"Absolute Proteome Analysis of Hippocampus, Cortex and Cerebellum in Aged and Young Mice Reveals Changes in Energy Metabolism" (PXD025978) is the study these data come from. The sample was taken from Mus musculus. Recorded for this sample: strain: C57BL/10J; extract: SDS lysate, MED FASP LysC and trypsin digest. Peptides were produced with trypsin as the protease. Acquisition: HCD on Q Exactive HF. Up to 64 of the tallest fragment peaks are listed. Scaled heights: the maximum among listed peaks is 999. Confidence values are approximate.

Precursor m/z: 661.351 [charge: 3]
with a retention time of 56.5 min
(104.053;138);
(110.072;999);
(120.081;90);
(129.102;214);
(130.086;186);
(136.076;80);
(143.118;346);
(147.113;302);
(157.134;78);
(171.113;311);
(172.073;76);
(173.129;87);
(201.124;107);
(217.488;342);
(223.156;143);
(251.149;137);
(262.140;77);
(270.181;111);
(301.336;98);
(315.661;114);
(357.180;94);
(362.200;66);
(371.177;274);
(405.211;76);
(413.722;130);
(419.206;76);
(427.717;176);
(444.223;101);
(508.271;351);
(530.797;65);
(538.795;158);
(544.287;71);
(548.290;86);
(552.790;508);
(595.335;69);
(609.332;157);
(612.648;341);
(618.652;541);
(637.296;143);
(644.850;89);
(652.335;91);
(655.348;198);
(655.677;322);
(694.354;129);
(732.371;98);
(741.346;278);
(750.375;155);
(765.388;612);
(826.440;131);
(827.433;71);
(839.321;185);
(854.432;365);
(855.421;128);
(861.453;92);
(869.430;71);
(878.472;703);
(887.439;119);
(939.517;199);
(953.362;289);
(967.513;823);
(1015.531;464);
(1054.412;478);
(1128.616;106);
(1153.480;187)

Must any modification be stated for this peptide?
No modification to report.

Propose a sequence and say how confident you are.
MPRNNQLLHLAFREDK
Certainty: very strong

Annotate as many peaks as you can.
y1 147.113
y2 262.140
y5 694.354
y6 765.388
y7 878.472
y8 1015.531
y8^2 508.271
y9 1128.616
b6 741.346
b6^2 371.177
b7 854.432
b7^2 427.717
b8 967.513
b9^2 552.790
b10^2 609.332
b11^2 644.850
y1-H2O 129.102
y1-NH3 130.086
y7-NH3 861.453
b7-NH3^2 419.206
a7 826.440
a8 939.517
p-H2O^3 655.348
p-NH3^3 655.677
internal LH-CO 223.156
internal LH 251.149
Imm-M 104.053
Imm-H 110.072
Imm-F 120.081